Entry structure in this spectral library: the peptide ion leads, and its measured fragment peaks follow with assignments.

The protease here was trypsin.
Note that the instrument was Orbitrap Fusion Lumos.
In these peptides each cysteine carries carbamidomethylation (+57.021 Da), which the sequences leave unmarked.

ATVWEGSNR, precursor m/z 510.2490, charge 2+
100.08: I = 2
127.09: I = 5
129.10: I = 5
132.08: I = 1
145.10: I = 7 a2
155.08: I = 5 b2-H2O
158.09: I = 1 y1-NH3
159.09: I = 12 W immonium
170.06: I = 2
173.09: I = 9 b2
173.13: I = 4 int(TV-CO)
175.12: I = 7 y1
201.12: I = 1 int(TV)
209.13: I = 1
221.13: I = 3
226.15: I = 2
245.12: I = 6
249.12: I = 2
254.15: I = 16 b3-H2O
258.16: I = 5 int(VW-CO)
272.13: I = 1 y2-NH3
286.15: I = 6 int(VW)
299.10: I = 1
316.13: I = 2 int(WE)
376.19: I = 2 y3
415.20: I = 1 y4-H2O
416.19: I = 2 y4-NH3
430.25: I = 1 a4
433.21: I = 34 y4
458.24: I = 2 b4
466.24: I = 5
492.25: I = 3
493.24: I = 3
544.25: I = 4 y5-H2O
545.24: I = 2 y5-NH3
562.26: I = 48 y5
700.36: I = 12
713.30: I = 2
713.30: I = 1
714.29: I = 1
730.32: I = 1
731.31: I = 12 y6-NH3
748.34: I = 84 y6
847.40: I = 23 y7
941.54: I = 3
1001.48: I = 1
1018.52: I = 100
Confidence in the match: firm, 99%

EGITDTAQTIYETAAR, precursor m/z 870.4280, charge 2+
101.07: I = 7 Q immonium
110.07: I = 27
120.08: I = 26
171.11: I = 11
175.12: I = 26 y1
181.10: I = 10
187.07: I = 21 b2
212.10: I = 19
215.14: I = 12
217.08: I = 10
243.13: I = 11
252.11: I = 8
254.15: I = 16
259.11: I = 14
263.10: I = 16
272.16: I = 9 a3
282.14: I = 9 b3-H2O
300.12: I = 8 int(TDT-H2O)
300.15: I = 11 b3
317.19: I = 7 y3
318.13: I = 10 int(TDT)
325.19: I = 11
327.17: I = 11
354.21: I = 9
365.18: I = 17
371.24: I = 27
383.19: I = 22 b4-H2O
418.24: I = 19 y4
465.28: I = 7
482.27: I = 7
493.28: I = 11
498.22: I = 9 b5-H2O
500.28: I = 54
547.28: I = 16 y5
581.25: I = 13
585.28: I = 10
599.27: I = 16 b6-H2O
615.31: I = 18
622.32: I = 10
670.30: I = 8 b7-H2O
675.38: I = 45
708.33: I = 9
710.35: I = 74 y6
716.32: I = 11
728.39: I = 32
788.41: I = 10
788.90: I = 7
790.40: I = 24
804.39: I = 10
822.90: I = 8
823.43: I = 46 y7
827.46: I = 14
852.42: I = 9
886.48: I = 6
887.46: I = 100
901.42: I = 7
914.50: I = 10
924.48: I = 83 y8
950.46: I = 12
965.46: I = 8
971.51: I = 50
1034.52: I = 8 y9-H2O
1035.51: I = 19 y9-NH3
1052.53: I = 78 y9
1063.54: I = 30
1068.52: I = 15
1072.52: I = 8
1086.54: I = 96
1106.56: I = 25
1123.57: I = 76 y10
1176.62: I = 17
1185.61: I = 50
1206.60: I = 9 y11-H2O
1221.59: I = 9
1224.62: I = 55 y11
1287.59: I = 7
1296.65: I = 14
1304.61: I = 18 b12-H2O
1313.65: I = 6
1314.68: I = 9
1321.62: I = 9 y12-H2O
1332.61: I = 8
1339.65: I = 52 y12
1422.67: I = 8 y13-H2O
1427.73: I = 28
1440.69: I = 48 y13
1546.79: I = 9
1662.83: I = 18
1713.84: I = 9
1731.85: I = 8
1781.79: I = 16
1814.88: I = 22
1832.89: I = 17
1894.87: I = 7
1901.92: I = 16
1919.93: I = 7
1936.93: I = 7
1946.95: I = 16
1963.95: I = 30
1966.94: I = 11
Confidence in the match: firm, 99%